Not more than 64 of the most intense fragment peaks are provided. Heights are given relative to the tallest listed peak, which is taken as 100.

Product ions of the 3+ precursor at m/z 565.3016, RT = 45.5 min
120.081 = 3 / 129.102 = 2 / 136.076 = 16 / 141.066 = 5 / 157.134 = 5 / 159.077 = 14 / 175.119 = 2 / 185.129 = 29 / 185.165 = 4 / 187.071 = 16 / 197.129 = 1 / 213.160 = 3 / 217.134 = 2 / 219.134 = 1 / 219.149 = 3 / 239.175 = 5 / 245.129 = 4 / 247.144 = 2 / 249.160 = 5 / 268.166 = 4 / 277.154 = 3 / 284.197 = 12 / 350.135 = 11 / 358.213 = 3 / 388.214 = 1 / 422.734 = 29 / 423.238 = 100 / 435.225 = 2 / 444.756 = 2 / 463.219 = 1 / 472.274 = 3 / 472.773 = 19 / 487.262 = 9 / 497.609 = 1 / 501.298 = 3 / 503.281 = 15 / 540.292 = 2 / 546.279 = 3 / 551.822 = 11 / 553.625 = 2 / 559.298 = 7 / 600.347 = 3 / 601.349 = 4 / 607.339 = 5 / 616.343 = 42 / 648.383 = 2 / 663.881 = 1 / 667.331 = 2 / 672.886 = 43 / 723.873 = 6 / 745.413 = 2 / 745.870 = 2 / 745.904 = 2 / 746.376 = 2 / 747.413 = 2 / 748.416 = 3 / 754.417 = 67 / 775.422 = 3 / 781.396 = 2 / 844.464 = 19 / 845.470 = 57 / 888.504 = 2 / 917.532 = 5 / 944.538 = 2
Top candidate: GEYLETLITKFSHR
Certainty: secure, 99%
Monoisotopic mass: 1692.8835 Da
Bonds covered: 9 of 13
Observed mass: 1692.883 Da
Peak annotations:
120.081 = 3 imm(F) / 129.102 = 2 unknown / 136.076 = 16 imm(Y) / 141.066 = 5 unknown / 157.134 = 5 unknown / 159.077 = 14 a2 / 175.119 = 2 y1 / 185.129 = 29 unknown / 185.165 = 4 unknown / 187.071 = 16 b2 / 197.129 = 1 unknown / 213.160 = 3 unknown / 217.134 = 2 unknown / 219.134 = 1 unknown / 219.149 = 3 unknown / 239.175 = 5 unknown / 245.129 = 4 unknown / 247.144 = 2 unknown / 249.160 = 5 unknown / 268.166 = 4 unknown / 277.154 = 3 unknown / 284.197 = 12 unknown / 350.135 = 11 b3 / 358.213 = 3 unknown / 388.214 = 1 y6^2 / 422.734 = 29 unknown / 423.238 = 100 unknown / 435.225 = 2 a4 / 444.756 = 2 y7^2 / 463.219 = 1 b4 / 472.274 = 3 unknown / 472.773 = 19 unknown / 487.262 = 9 unknown / 497.609 = 1 unknown / 501.298 = 3 y8^2 / 503.281 = 15 y12^3 / 540.292 = 2 unknown / 546.279 = 3 y4 / 551.822 = 11 y9^2 / 553.625 = 2 unknown / 559.298 = 7 prec-18^3 / 600.347 = 3 unknown / 601.349 = 4 unknown / 607.339 = 5 y10-18^2 / 616.343 = 42 y10^2 / 648.383 = 2 unknown / 663.881 = 1 y11-18^2 / 667.331 = 2 unknown / 672.886 = 43 y11^2 / 723.873 = 6 unknown / 745.413 = 2 y12-18^2 / 745.870 = 2 unknown / 745.904 = 2 y12-17^2 / 746.376 = 2 unknown / 747.413 = 2 unknown / 748.416 = 3 unknown / 754.417 = 67 y12^2 / 775.422 = 3 y6 / 781.396 = 2 unknown / 844.464 = 19 unknown / 845.470 = 57 unknown / 888.504 = 2 y7 / 917.532 = 5 unknown / 944.538 = 2 unknown

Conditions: Conditions of this sample: run type: standard. The peptide ions were fragmented by HCD. Material: synthetic peptides.